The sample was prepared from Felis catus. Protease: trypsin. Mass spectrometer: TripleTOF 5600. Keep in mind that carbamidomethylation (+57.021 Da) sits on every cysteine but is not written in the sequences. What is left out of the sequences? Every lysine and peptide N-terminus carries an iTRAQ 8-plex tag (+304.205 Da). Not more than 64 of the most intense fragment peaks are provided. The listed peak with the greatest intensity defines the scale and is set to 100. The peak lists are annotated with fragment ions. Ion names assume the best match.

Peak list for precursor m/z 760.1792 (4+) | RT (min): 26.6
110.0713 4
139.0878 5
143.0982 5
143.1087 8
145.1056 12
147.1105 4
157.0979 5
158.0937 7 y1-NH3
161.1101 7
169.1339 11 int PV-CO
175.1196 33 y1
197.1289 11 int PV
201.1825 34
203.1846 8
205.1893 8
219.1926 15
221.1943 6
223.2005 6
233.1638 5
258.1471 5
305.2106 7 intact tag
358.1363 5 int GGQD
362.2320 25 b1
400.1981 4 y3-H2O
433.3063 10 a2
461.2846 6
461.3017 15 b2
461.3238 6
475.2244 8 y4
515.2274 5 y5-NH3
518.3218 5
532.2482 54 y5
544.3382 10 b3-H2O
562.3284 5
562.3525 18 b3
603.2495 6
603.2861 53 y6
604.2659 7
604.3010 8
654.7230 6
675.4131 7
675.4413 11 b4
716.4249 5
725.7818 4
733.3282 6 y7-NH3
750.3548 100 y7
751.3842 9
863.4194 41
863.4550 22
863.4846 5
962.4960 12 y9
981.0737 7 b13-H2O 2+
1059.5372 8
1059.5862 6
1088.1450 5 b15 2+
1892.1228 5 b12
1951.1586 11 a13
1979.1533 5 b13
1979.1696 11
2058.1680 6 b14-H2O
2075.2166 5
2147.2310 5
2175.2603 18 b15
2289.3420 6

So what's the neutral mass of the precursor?
That works out to 3036.688 Da: (m/z − 1.00728) × 4.

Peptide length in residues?
Its length is 23 residues.

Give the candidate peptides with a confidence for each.
GVTIPYRPKPSSSPVIFAGGQDR
Est. probability: 0.99

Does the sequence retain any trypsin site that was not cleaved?
No, none.

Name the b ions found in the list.
b1, b2, b3, b4, b12, b13 and b15.

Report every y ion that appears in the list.
y1, y4, y5, y6, y7 and y9.